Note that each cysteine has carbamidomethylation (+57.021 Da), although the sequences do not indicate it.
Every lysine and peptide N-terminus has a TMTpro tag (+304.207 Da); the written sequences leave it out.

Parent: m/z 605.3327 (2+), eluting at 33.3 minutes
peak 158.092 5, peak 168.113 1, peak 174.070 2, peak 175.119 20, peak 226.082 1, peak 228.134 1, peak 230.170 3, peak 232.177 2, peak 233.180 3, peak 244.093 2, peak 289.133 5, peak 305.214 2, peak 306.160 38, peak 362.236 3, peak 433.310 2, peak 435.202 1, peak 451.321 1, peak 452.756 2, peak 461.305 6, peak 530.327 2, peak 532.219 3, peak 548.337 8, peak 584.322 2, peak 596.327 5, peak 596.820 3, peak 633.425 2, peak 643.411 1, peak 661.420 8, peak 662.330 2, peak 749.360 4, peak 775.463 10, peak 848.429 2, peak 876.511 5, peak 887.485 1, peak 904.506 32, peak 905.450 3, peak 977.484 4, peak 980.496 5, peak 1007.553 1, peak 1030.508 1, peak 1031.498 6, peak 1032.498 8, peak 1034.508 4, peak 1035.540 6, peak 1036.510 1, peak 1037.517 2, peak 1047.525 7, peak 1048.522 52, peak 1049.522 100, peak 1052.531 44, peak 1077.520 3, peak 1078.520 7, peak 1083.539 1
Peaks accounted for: 175.119 -> y1 | 306.160 -> y2 | 435.202 -> y3 | 662.330 -> y5 | 749.360 -> y6 | 848.429 -> y7 | 362.236 -> b1 | 461.305 -> b2 | 548.337 -> b3 | 661.420 -> b4 | 775.463 -> b5 | 904.506 -> b6 | 1035.540 -> b7 | 158.092 -> y1-NH3 | 289.133 -> y2-NH3 | 532.219 -> y4-NH3 | 530.327 -> b3-H2O | 643.411 -> b4-H2O | 887.485 -> b6-NH3 | 433.310 -> a2 | 633.425 -> a4 | 876.511 -> a6 | 1007.553 -> a7 | 596.327 -> p-H2O^2+ | 596.820 -> p-NH3^2+ | 305.214 -> whole tag
Assignment: GVSLNEMR, probability 99%
Theoretical neutral mass: 1208.6508 Da; Precursor mass error: +0.0 ppm; Intensity explained: 40%; Backbone bonds with an ion: 7 of 7; Protein match: Syntaxin-binding protein 1 (Stxbp1, O08599); Observed mass: 1208.651 Da; Peptide ends: one end was not made by the enzyme; Order not fixed by the main ion series: none

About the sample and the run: Sample organism: Mus musculus. The sample: extract: streptavidin-enriched biotinylated proteins; fraction: fraction 5. Digestion: trypsin. The data were collected using HCD fragmentation.